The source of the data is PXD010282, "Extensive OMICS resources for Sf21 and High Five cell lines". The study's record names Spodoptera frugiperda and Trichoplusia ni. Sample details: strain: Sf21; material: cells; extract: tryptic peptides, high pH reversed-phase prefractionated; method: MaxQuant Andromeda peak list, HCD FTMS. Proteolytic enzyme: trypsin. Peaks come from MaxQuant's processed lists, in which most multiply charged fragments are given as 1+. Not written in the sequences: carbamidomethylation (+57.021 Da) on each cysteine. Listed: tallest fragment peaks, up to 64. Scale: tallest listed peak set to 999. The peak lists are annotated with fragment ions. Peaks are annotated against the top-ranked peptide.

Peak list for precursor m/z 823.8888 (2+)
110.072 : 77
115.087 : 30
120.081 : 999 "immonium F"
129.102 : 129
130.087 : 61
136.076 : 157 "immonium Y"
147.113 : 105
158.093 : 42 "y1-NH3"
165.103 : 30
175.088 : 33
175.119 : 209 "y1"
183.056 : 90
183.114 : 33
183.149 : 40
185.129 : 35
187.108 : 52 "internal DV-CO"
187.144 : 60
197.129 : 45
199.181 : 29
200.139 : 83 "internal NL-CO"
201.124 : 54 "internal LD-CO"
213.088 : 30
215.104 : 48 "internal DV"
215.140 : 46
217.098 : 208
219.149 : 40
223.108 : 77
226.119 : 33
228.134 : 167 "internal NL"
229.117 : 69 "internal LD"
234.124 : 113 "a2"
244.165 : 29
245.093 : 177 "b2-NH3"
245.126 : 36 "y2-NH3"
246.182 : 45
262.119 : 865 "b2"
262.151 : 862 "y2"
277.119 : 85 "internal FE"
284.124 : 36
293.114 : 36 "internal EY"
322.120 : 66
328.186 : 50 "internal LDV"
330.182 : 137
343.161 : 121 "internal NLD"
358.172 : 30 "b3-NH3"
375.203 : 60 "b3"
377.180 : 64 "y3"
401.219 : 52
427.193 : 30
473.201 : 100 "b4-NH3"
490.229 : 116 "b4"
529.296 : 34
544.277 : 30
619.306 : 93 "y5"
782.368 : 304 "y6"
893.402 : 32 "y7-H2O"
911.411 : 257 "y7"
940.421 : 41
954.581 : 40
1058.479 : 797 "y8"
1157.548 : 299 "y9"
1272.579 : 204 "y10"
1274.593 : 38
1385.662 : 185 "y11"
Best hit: FNLDVFEYELDSR
Estimated probability: 99%
PTMs: none
Matched intensity: 79%
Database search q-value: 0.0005
Cleavage: one end was not made by the enzyme